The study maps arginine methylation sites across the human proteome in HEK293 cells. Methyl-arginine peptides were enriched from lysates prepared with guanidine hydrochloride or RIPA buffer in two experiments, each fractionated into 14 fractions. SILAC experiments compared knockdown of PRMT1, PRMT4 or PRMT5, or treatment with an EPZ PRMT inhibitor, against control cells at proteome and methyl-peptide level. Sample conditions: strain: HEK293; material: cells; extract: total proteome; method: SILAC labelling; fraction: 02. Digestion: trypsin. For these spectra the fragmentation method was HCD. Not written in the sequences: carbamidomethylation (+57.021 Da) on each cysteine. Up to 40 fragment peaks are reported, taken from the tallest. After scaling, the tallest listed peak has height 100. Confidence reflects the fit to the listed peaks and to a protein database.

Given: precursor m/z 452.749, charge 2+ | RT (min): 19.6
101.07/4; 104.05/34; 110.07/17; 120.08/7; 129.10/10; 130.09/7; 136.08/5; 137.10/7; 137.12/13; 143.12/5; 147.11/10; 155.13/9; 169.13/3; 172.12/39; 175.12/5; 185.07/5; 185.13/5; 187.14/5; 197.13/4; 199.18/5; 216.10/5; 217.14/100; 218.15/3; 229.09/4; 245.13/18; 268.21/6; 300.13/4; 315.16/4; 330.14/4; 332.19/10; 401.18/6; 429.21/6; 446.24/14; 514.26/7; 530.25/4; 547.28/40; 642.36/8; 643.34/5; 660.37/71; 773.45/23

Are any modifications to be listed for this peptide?
No modifications to list.

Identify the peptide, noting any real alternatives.
  MLLTNNAK, 99%

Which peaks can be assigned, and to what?
* 104.05 = M immonium
* 129.10 = y1-H2O
* 130.09 = y1-NH3
* 147.11 = y1
* 216.10 = int(TN)
* 217.14 = a2
* 218.15 = y2
* 229.09 = int(NN)
* 245.13 = b2
* 300.13 = int(NNA)
* 315.16 = y3-NH3
* 330.14 = int(TNN)
* 332.19 = y3
* 401.18 = int(TNNA)
* 429.21 = y4-NH3
* 446.24 = y4
* 530.25 = y5-NH3
* 547.28 = y5
* 642.36 = y6-H2O
* 643.34 = y6-NH3
* 660.37 = y6
* 773.45 = y7

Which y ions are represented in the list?
y1, y2, y3, y4, y5, y6 and y7.

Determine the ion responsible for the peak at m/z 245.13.
The identity of the m/z 245.13 peak is b2: the first 2 residues (ML), charge 1+.

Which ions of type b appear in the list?
b2.

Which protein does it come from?
Integrator complex subunit 2 (INTS2, Q9H0H0), residues 743 to 750.